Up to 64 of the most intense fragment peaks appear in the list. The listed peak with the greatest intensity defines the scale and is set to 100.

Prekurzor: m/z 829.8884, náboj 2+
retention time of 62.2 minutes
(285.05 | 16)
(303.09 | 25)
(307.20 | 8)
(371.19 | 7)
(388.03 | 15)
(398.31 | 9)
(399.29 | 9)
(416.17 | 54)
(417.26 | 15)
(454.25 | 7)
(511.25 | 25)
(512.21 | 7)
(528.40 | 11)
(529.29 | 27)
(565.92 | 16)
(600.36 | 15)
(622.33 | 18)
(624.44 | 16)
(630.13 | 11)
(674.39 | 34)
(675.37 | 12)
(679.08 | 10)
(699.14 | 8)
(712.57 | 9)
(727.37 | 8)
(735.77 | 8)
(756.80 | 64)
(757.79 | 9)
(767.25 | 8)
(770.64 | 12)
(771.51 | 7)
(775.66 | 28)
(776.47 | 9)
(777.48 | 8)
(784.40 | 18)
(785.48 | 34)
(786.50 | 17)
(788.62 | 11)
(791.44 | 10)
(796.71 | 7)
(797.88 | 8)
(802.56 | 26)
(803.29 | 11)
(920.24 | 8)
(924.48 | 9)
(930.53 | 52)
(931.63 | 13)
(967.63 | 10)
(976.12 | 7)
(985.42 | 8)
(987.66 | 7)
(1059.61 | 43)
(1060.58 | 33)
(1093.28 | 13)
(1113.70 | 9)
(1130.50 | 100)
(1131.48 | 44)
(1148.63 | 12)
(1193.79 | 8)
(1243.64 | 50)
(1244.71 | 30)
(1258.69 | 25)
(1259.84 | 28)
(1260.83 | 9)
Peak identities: [(307.20, "y2 +C(+57.02)K"), (454.25, "y3 +F"), (674.39, "y5 +YG"), (930.53, "y7 +KQ"), (1059.61, "y8 +E"), (1130.50, "y9 +A"), (1243.64, "y10 +L"), (622.33, "y10²⁺"), (679.08, "y11²⁺ +L"), (303.09, "b2 +(+27.99)-C(+57.02)N"), (416.17, "b3 +L"), (529.29, "b4 +L"), (600.36, "b5 +A"), (985.42, "b8 +EKQ"), (1148.63, "b9 +Y"), (756.80, "b12²⁺ +GFC(+57.02)"), (784.40, "y6-H2O"), (285.05, "b2-H2O"), (399.29, "b3-NH3"), (511.25, "y4 or b4-H2O"), (565.92, "y9²⁺ or b9-H2O²⁺"), (417.26, "b3 iso1"), (675.37, "y5 iso1"), (931.63, "y7 iso1"), (1060.58, "y8 iso1"), (1131.48, "y9 iso1"), (1244.71, "y10 iso1")]
Candidate: (+27.99)-C(+57.02)NLLAEKQYGFC(+57.02)K (0.90)
Modifications: formylation on the N-terminus, carbamidomethylation on C1 and carbamidomethylation on C12
Chemical formula: C72H111N19O22S2
Error: +1.8 ppm
Intensity explained: 63%
Order taken from the database: C1-N2, K7-Q8

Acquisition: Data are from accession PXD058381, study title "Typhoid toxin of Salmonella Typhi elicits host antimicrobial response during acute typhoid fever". Sample: Homo sapiens. Sample details: material: blood plasma, immunodepleted of 14 abundant proteins. Digestion was done with trypsin. Acquisition: CID on LTQ Orbitrap Elite. Fragment tolerance: 0.5 m/z.